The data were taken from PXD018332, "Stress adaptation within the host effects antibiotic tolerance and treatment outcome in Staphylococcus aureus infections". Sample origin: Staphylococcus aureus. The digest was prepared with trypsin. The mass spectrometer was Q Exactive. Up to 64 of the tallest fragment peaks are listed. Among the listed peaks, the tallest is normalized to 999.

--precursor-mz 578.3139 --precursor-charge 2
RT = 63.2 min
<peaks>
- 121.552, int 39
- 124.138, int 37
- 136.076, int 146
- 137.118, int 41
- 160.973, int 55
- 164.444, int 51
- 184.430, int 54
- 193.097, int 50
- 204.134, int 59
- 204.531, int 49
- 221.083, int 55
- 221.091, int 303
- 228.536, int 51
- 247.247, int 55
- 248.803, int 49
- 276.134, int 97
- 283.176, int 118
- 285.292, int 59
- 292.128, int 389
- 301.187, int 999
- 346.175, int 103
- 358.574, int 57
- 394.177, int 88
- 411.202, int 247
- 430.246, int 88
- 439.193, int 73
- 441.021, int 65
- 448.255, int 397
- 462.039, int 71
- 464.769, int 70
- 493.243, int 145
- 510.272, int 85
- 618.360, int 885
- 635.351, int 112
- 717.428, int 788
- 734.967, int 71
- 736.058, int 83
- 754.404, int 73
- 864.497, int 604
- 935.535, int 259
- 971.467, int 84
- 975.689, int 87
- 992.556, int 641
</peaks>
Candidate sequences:
* YGAFVGLFPGK (prob. 99%)
Mods: none
Calculated monoisotopic mass: 1154.6124 Da
Error: +0.7 ppm
Backbone bonds with an ion: 8 of 10
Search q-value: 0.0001
Protein match: Polyribonucleotide nucleotidyltransferase (pnp, Q99UJ8)
Residues: 639-649
Protein's organism: Staphylococcus aureus
Precursor neutral mass: 1154.613 Da
Residues whose order the peaks leave open: G6-L7, G10-K11
Ions assigned: 136.076 = immonium Y, 193.097 = a2, 204.134 = y2, 221.091 = b2, 276.134 = int(GAF), 283.176 = y3-H2O, 292.128 = b3, 301.187 = y3, 411.202 = a4, 430.246 = y4-H2O, 439.193 = b4, 448.255 = y4, 618.360 = y6, 717.428 = y7, 864.497 = y8, 935.535 = y9, 992.556 = y10